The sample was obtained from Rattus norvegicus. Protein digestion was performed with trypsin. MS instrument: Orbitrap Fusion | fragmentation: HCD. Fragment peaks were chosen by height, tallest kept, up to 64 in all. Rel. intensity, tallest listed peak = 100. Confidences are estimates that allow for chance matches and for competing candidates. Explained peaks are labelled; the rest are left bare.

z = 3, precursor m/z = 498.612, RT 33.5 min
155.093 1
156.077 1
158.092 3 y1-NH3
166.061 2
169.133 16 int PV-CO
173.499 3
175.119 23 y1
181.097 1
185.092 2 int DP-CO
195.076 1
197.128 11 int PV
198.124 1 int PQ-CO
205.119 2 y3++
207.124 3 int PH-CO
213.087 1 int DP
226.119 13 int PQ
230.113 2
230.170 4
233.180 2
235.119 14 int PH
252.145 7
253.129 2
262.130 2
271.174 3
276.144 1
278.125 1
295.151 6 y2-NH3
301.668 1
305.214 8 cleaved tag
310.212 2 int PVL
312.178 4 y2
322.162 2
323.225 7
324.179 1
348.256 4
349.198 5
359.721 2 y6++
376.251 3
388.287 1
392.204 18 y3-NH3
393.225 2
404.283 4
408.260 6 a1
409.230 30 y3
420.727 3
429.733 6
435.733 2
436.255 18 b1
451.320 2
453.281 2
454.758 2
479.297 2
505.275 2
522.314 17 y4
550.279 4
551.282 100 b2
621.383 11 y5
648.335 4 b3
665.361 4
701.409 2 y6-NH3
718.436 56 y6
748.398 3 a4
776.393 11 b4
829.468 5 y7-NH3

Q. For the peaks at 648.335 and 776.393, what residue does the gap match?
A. The gap comes to 128.058. The residue that fits is glutamine (Q), residue mass 128.059.

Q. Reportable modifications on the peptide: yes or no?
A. Yes. Present: a TMTpro tag on the N-terminus.

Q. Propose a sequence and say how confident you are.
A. [TMTpro]-MDPQPVLPHR
How sure: 0.99

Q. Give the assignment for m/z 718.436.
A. The ion y6 accounts for m/z 718.436: the last 6 residues (PVLPHR), charge 1+.

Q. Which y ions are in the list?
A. y1, y2, y3, y4, y5 and y6.

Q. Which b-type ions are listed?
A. b1, b2, b3 and b4.